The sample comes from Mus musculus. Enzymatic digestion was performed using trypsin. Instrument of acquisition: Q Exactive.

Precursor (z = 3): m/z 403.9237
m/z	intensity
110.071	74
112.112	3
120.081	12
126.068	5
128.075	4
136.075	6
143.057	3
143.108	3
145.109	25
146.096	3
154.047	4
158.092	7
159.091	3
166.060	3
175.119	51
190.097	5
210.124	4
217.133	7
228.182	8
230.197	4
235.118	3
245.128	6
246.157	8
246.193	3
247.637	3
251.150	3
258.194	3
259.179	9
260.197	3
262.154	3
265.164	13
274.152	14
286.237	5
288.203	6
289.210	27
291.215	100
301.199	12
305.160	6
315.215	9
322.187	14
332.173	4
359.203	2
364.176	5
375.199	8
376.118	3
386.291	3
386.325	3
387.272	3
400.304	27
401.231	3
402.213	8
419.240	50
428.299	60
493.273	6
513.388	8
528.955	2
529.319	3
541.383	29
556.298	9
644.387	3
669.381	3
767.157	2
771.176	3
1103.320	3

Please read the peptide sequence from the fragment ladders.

At charge 3+, a precursor m/z of 403.9237 gives a neutral mass of 1208.749 Da.

y series, reading in from the C-terminus, initial value water plus a proton (19.018):
y1 175.119: +156.101 = R
y2 322.187: +147.068 = F
y3 419.240: +97.053 = P
y4 556.298: +137.058 = H
y5 669.381: +113.083 = L/I
Taking the last y ion from MH+ leaves 540.38 = an unassigned stretch

From the N-terminus, the b series, with one proton (1.007) as its origin:
b1 258.194: +257.187 = L/I with the terminal +144.10
b2 315.215: +57.021 = G
b3 428.299: +113.084 = L/I
b4 541.383: +113.084 = L/I

The peptide in the match is (+144.10)-LGLLLHPFR, at 1208.752 Da by calculation. The masses do not tell L from I, so that choice is not read from the ladders.

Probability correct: 0.99
Peak assignments: 175.119 is y1 +R, 322.187 is y2 +F, 419.240 is y3 +P, 210.124 is y3++, 556.298 is y4 +H, 669.381 is y5 +L, 258.194 is b1 +(+144.10)-L, 315.215 is b2 +G, 428.299 is b3 +L, 541.383 is b4 +L, 158.092 is y1-NH3, 305.160 is y2-NH3, 401.231 is y3-H2O, 402.213 is y3-NH3, 230.197 is a1, 400.304 is a3, 513.388 is a4, 217.133 is internal-PF-CO, 235.118 is internal-HP, 245.128 is internal-PF, 251.150 is internal-LH, 110.071 is H immonium, 120.081 is F immonium, 145.109 is intact tag